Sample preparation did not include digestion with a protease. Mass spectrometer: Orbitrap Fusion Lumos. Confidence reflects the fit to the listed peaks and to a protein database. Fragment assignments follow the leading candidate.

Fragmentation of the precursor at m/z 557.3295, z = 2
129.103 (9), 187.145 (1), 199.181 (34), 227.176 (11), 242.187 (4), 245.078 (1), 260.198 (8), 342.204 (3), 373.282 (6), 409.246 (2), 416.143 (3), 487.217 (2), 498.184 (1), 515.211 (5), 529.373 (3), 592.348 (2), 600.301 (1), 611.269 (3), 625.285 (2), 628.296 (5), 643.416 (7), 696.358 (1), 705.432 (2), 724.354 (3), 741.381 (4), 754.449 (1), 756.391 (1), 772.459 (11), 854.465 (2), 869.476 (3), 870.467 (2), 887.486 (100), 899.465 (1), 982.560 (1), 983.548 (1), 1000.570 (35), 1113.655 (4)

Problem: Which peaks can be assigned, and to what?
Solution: y2 +KL (260.198) | y3 +L (373.282) | y5 +GV (529.373) | y6 +N (643.416) | y7 +E (772.459) | y8 +D (887.486) | y9 +L (1000.570) | b2 +LL (227.176) | b3 +D (342.204) | b7 (741.381) | b8 +L (854.465) | b9 +K (982.560) | y2-18 (242.187) | y7-18 (754.449) | y8-18 (869.476) | y8-17 (870.467) | y9-17 (983.548) | b6-17 (625.285) | b7-17 (724.354) | a2 (199.181) | prec (1113.655) | internal DE (245.078) | internal DENG (416.143)

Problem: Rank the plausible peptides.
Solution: LLDENGVLKL
Estimated probability: 0.99

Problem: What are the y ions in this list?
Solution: y2, y3, y5, y6, y7, y8 and y9.

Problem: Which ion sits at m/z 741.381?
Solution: The signal at m/z 741.381 is annotated b7: the first 7 residues (LLDENGV), charge 1+.

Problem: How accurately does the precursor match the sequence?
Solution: m/z (calc) = 557.3293; error = +0.3 ppm.

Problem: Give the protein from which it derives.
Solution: Cyclin-dependent kinase 7 (CDK7, P50613), residues 144 to 153.